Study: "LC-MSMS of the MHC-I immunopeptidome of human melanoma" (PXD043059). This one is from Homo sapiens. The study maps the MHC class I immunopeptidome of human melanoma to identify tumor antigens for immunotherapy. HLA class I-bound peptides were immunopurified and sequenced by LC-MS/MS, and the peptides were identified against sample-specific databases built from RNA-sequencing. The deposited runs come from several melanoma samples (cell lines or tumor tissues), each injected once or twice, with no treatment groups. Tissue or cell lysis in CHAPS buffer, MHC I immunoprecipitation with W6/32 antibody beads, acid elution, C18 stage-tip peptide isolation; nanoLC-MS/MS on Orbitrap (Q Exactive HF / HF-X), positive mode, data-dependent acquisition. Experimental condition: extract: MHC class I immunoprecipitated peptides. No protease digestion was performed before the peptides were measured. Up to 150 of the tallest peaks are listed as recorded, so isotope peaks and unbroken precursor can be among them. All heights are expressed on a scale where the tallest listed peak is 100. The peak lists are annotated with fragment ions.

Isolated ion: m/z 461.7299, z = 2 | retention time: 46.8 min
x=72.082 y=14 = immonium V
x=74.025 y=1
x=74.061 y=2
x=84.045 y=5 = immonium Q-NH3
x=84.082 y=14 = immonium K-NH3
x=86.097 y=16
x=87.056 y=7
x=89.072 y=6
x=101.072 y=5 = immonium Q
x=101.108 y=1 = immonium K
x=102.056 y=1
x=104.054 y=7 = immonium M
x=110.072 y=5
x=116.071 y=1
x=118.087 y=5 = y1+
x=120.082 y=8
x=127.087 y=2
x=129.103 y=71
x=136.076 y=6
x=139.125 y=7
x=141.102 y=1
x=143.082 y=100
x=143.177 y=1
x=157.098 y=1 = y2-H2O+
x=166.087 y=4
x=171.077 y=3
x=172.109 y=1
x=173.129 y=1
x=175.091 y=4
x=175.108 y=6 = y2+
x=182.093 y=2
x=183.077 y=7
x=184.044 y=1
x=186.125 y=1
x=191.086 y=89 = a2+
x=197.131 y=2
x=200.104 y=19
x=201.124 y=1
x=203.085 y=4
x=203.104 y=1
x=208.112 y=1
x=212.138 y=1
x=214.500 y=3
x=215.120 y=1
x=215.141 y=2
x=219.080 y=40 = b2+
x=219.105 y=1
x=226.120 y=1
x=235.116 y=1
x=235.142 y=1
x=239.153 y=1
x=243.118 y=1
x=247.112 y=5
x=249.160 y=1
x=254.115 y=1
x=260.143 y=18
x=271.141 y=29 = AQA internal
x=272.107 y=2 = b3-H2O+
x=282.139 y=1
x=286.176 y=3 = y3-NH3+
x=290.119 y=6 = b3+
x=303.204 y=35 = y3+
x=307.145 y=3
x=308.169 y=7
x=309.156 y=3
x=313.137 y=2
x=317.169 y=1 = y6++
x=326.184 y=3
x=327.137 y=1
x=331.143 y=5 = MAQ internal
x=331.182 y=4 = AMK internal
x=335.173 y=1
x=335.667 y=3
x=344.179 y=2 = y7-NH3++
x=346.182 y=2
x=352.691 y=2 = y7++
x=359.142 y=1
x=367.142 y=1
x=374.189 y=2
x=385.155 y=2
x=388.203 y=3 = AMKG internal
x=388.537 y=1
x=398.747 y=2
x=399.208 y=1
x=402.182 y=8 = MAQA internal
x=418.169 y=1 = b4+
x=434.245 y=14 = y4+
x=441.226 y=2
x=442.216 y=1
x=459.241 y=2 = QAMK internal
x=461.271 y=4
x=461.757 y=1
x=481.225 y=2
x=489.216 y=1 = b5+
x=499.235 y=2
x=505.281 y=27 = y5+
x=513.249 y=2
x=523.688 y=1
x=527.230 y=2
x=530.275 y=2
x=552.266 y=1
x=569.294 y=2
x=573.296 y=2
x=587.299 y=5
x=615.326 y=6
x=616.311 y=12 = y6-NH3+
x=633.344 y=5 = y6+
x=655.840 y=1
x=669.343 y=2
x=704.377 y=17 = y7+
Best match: SMAQAMKGV - 0.99
Mods: none
Formula: C37H67N11O12S2
Precursor mass error: +4.4 ppm
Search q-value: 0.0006
Protein's organism: Homo sapiens
Residues the ladder does not order: S1-M2